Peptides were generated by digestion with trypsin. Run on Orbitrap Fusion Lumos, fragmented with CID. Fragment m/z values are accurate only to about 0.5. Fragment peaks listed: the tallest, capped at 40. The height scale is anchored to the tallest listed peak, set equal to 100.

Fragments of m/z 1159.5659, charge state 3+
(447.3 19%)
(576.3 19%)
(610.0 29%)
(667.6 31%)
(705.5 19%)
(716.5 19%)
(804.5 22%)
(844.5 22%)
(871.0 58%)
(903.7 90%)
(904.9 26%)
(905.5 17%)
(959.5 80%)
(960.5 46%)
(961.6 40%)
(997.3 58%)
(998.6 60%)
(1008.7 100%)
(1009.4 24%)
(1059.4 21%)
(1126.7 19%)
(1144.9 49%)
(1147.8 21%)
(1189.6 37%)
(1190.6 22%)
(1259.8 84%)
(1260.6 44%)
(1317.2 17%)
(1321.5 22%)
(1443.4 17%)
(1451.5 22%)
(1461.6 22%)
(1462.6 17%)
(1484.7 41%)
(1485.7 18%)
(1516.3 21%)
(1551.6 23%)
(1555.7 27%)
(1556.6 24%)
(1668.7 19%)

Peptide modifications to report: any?
Yes, the peptide carries a TMT 6/10/11-plex tag on the N-terminus, trioxidation on C18 and a TMT 6/10/11-plex tag on K27.

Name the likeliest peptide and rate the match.
(tmt)-ASTNIQDTEGNTPLHLAC(triox)DEERVEEAK(tmt) [good, 85%]; something else [speculative, 15%]

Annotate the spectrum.
| m/z | ion |
|---|---|
| 447.3 | y2 |
| 576.3 | y3 |
| 705.5 | y4 |
| 804.5 | y5 |
| 610.0 | y8²⁺ |
| 667.6 | y9²⁺ |
| 1484.7 | y10 |
| 1555.7 | y11 |
| 1668.7 | y12 |
| 903.7 | y13²⁺ |
| 1008.7 | y15²⁺ |
| 1144.9 | y18²⁺ |
| 1259.8 | y20²⁺ |
| 1317.2 | y21²⁺ |
| 716.5 | b5 |
| 844.5 | b6 |
| 959.5 | b7 |
| 1189.6 | b9 |
| 1461.6 | b12 |
| 997.3 | b17²⁺ |
| 1451.5 | b24²⁺ |
| 1551.6 | b26²⁺ |
| 1059.4 | y16²⁺ or y26³⁺ |
| 1190.6 | b9 M+1 |
| 1462.6 | b12 M+1 |
| 1485.7 | y10 M+1 |
| 1556.6 | y11 M+1 |

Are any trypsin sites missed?
The enzyme failed to cut after R22, giving a count of 1.

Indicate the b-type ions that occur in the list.
b5, b6, b7, b9, b12, b17, b24 and b26.

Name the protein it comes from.
26S proteasome non-ATPase regulatory subunit 10 (PSMD10, O75832), residues 163 to 189.

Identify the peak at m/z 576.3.
Peak at m/z 576.3, assigned y3: the last 3 residues (EAK), charge 1+.